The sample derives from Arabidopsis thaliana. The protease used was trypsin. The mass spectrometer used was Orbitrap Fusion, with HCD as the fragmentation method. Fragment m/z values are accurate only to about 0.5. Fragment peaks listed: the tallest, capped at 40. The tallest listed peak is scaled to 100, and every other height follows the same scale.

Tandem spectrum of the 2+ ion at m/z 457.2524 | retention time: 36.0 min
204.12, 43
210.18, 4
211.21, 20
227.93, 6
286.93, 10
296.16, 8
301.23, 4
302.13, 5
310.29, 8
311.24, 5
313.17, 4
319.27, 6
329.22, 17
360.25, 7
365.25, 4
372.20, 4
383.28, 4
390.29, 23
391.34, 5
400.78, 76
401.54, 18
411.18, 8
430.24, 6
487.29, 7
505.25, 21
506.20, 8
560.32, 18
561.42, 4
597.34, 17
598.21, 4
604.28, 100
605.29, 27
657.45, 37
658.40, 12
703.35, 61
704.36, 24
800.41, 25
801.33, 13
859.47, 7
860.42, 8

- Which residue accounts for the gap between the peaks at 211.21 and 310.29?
  The gap equals 99.08 and corresponds to valine (V), which has a residue mass of 99.07.

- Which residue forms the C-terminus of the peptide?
  Lysine (K)

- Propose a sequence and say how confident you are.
  LPVVDADGK
Chance of being right: 99%
Not ruled out: none close

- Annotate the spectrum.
  - 204.12: y2
- 211.21: b2
- 301.23: y3-H2O
- 302.13: y3-NH3
- 310.29: b3
- 319.27: y3
- 372.20: y4-H2O
- 390.29: y4
- 400.78: y8++
- 487.29: y5-H2O
- 505.25: y5
- 506.20: y5 isotope
- 604.28: y6
- 605.29: y6 isotope
- 703.35: y7
- 704.36: y7 isotope
- 800.41: y8
- 801.33: y8 isotope

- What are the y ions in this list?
  y2, y3, y4, y5, y6, y7 and y8.